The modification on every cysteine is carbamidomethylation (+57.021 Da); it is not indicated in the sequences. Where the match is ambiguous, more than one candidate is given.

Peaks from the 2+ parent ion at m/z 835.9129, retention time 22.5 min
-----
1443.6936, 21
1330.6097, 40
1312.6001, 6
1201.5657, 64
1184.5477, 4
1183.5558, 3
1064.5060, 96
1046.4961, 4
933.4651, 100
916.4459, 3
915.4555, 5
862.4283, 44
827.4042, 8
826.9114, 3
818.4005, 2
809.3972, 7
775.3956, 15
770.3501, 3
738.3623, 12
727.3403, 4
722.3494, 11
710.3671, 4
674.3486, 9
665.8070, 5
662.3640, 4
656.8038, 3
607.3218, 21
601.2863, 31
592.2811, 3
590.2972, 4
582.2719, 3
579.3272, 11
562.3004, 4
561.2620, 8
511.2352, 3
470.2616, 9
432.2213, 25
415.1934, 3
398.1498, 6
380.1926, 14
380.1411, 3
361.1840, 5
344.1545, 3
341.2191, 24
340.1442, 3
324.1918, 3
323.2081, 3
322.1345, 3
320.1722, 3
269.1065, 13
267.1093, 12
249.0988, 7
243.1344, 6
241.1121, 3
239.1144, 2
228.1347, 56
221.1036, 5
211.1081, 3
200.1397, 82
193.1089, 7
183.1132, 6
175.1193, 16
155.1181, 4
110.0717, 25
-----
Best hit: NILEHMASTLEAGER (99%)
Modified residues: none
Molecular formula: C69H115N21O25S
Calculated mass: 1669.8094 Da
Precursor error: +1.1 ppm
Backbone bonds with an ion: 12 of 14
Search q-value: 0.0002
From protein: Integration host factor subunit beta (ihfB, Q9KQT4)
Residues: 28-42
Species: Vibrio cholerae
Neutral mass: 1669.811 Da
Stretches of unproven order: N1-I2, G13-E14
Fragment ions: immonium H = 110.07 | y1 = 175.12 | a2 = 200.14 | b2-NH3 = 211.11 | b2 = 228.13 | internal EH-CO = 239.11 | internal HM-CO = 241.11 | internal LE = 243.13 | internal EH-H2O = 249.10 | internal EH = 267.11 | internal HM = 269.11 | b3-H2O = 323.21 | b3-NH3 = 324.19 | internal HMA = 340.14 | b3 = 341.22 | y3-NH3 = 344.15 | y3 = 361.18 | internal EHM-H2O = 380.14 | internal LEH = 380.19 | internal EHM = 398.15 | y4-NH3 = 415.19 | y4 = 432.22 | b4 = 470.26 | internal LEHM = 511.24 | y5 = 561.26 | a5 = 579.33 | b5-NH3 = 590.30 | y11-H2O++ = 592.28 | y11++ = 601.29 | b5 = 607.32 | y12-H2O++ = 656.80 | y12++ = 665.81 | y6 = 674.35 | a6 = 710.37 | y13++ = 722.35 | b6 = 738.36 | y7 = 775.40 | b7 = 809.40 | p-H2O++ = 826.91 | p-NH3++ = 827.40 | y8 = 862.43 | y9-H2O = 915.46 | y9-NH3 = 916.45 | y9 = 933.47 | y10-H2O = 1046.50 | y10 = 1064.51 | y11-H2O = 1183.56 | y11-NH3 = 1184.55 | y11 = 1201.57 | y12-H2O = 1312.60 | y12 = 1330.61 | y13 = 1443.69

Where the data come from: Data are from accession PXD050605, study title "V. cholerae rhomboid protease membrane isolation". Organism of origin: Vibrio cholerae O1 biovar El Tor str. N16961. The sample: strain: N16961; material: membrane fraction; fraction: gel band 10. The protease used was trypsin. Mass spectrometer: Orbitrap Fusion Lumos.